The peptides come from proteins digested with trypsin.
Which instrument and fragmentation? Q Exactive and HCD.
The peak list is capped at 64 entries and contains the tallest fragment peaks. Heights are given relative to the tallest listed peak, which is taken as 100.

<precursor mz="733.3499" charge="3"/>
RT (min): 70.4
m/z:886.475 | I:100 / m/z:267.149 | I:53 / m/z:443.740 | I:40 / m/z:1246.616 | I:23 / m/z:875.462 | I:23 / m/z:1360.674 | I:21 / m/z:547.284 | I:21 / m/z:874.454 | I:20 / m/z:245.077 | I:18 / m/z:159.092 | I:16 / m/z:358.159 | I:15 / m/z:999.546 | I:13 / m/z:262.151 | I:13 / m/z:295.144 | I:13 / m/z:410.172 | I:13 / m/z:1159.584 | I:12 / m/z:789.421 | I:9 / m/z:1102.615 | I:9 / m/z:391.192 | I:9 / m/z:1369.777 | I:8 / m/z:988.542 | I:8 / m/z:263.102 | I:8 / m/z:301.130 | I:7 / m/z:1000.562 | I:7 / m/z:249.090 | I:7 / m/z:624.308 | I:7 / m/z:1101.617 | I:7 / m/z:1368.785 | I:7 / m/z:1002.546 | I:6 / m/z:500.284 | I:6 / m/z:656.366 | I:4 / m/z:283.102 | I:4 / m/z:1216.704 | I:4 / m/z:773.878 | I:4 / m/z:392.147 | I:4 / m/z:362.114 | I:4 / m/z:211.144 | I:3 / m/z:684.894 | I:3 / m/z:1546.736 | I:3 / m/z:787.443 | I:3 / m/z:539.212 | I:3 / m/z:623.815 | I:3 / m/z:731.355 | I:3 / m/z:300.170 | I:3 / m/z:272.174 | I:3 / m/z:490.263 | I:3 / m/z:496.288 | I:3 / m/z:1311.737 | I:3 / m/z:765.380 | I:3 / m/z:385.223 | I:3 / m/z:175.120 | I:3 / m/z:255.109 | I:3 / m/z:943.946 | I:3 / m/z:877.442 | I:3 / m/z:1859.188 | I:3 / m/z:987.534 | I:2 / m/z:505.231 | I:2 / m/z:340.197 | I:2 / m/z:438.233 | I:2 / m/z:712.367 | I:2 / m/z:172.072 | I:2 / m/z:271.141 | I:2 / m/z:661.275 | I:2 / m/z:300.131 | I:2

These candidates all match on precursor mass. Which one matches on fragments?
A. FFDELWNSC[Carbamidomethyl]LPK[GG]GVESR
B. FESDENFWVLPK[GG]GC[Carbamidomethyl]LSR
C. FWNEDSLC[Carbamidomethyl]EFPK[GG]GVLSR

Final answer: A, FFDELWNSC[Carbamidomethyl]LPK[GG]GVESR.

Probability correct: 99%
Annotation: 886.48 y7, 267.15 a2, 443.74 y7^2, 1246.62 y10, 1360.67 y11, 547.28 y5, 245.08 internal DE, 159.09 Imm-W, 358.16 internal DEL, 999.55 y8, 262.15 y2, 295.14 b2, 410.17 b3, 1159.58 y9, 789.42 y6, 391.19 y3, 263.10 internal FD, 301.13 internal WN, 500.28 y8^2, 773.88 y12^2, 392.15 internal FDE, 362.11 internal NSC[Carbamidomethyl], 211.14 internal LP, 1546.74 y12, 539.21 b4, 623.82 y10^2, 300.17 internal LW, 272.17 internal LW-28, 490.26 y4, 496.29 internal PK[GG]GV, 175.12 y1, 943.95 y15-17^2, 505.23 internal FDEL, 340.20 internal PK[GG], 712.37 internal PK[GG]GVES